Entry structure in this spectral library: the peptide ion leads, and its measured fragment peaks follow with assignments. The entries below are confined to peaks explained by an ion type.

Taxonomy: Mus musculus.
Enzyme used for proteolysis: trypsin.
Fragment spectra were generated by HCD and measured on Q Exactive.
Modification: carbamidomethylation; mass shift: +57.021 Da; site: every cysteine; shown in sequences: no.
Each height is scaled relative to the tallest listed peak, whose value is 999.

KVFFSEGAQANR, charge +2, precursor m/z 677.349
101.071 50 immonium Q
101.108 102 a1
120.081 156 immonium F
175.119 115 y1
200.175 47 a2
210.160 79 b2-H2O
228.170 91 b2
347.242 48 a3
357.227 86 b3-H2O
358.212 49 b3-NH3
375.239 55 b3
488.257 49 y4
616.314 301 y6
668.838 55 precursor-NH3²⁺
745.356 161 y7
832.389 524 y8
979.459 511 y9
1126.526 999 y10
1225.597 295 y11
Posterior probability: 0.99

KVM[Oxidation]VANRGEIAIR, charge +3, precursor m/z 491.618
101.108 80 a1
102.055 166 immonium E
158.092 98 y1-NH3
175.119 427 y1
359.240 80 y3
472.321 73 y4
485.943 117 precursor-NH3³⁺
500.288 209 y9²⁺
549.823 469 y10²⁺
591.341 999 y11-CH4SO²⁺
623.342 722 y11²⁺
640.876 828 y12-CH4SO²⁺
658.388 95 y6
672.875 372 y12²⁺
Posterior probability: 0.99